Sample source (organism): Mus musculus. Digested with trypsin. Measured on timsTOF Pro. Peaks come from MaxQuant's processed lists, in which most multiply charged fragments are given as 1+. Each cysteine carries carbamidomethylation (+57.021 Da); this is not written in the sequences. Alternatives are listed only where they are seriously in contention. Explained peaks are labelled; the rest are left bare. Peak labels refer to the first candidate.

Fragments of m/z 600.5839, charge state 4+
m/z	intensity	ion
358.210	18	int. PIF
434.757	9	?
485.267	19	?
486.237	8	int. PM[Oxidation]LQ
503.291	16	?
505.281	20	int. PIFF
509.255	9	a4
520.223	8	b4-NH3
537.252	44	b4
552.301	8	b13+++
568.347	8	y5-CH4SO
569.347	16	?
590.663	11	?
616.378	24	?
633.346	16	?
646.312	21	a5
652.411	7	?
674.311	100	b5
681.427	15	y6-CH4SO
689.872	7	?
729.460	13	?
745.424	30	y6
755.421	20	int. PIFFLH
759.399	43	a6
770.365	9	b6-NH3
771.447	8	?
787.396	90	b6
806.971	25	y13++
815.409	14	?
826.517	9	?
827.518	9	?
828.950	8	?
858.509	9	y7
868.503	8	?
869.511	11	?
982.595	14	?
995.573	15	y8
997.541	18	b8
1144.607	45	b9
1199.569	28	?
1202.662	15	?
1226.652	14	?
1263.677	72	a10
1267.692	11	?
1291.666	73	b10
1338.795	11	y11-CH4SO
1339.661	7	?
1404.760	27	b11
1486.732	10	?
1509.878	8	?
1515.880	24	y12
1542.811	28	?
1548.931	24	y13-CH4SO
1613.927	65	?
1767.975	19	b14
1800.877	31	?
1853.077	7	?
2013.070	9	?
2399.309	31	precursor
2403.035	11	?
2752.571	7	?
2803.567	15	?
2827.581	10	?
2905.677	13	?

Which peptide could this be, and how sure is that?
NRHEHLPIFFLHLIPM[Oxidation]LQK (prob. 99%)

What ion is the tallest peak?
m/z 674.311 = b5; the first 5 residues (NRHEH), charge 1+.